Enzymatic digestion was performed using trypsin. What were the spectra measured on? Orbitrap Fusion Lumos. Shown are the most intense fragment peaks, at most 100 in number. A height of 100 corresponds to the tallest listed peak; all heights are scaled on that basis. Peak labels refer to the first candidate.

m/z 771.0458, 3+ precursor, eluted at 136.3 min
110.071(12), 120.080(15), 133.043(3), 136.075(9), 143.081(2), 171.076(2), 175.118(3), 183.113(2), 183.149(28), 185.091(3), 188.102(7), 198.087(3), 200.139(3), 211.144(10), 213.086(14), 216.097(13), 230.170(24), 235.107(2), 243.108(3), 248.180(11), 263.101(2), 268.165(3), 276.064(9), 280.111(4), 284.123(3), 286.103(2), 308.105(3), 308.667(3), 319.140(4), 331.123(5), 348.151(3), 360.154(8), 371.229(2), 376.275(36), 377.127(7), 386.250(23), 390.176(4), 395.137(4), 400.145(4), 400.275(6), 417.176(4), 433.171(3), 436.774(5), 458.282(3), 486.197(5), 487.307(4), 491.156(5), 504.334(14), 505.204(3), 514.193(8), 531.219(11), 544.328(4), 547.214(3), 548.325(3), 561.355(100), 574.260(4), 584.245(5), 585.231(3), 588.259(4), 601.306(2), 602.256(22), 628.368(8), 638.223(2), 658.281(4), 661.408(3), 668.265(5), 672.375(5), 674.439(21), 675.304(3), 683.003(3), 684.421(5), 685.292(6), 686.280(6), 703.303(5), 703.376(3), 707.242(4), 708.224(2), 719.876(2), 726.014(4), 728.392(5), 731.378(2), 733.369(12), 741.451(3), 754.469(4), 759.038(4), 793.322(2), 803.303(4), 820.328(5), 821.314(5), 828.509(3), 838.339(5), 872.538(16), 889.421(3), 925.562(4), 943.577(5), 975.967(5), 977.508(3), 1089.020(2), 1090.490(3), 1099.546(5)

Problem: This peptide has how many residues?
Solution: 19 residues in total.

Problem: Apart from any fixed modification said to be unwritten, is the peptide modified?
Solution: Yes, this peptide has carbamidomethylation on C4 and a TMT 6/10/11-plex tag on K19.

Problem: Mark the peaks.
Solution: y1 376.275, y2 504.334, y3 561.355, y4 674.439, y5 2+ 386.250, y6 872.538, y6 2+ 436.774, y7 943.577, b2 216.097, b3 331.123, b4 491.156, b5 638.223, b7 838.339, y2-NH3 487.307, y3-NH3 544.328, y5-NH3 754.469, y7-H2O 925.562, y12-H2O 2+ 728.392, b2-H2O 198.087, b6-H2O 707.242, b6-NH3 708.224, b7-H2O 820.328, b7-NH3 821.314, a2 188.102, int. LP-CO 183.149, int. PD-CO 185.091, int. LP 211.144, int. PD 213.086, int. FS 235.107, int. GNA 243.108, int. DF 263.101, int. PIG 268.165, int. DC(cam) 276.064, int. C(cam)F-CO 280.111, int. C(cam)F 308.105, int. FGN 319.140, int. PDF 360.154, int. C(cam)FS-H2O 377.127, int. FGNA 390.176, int. C(cam)FS 395.137, int. PDFG 417.176, int. PDFGN 531.219, int. PDFGNA 602.256, imm(F) 120.080, imm(C(cam)) 133.043, intact tag 230.170

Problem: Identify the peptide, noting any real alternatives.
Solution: NTDC(cam)FSLPDFGNATPIGQK(tmt)
Confidence: confident, 99%

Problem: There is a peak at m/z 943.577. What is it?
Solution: What appears at m/z 943.577 is y7, namely the last 7 residues (ATPIGQK), charge 1+.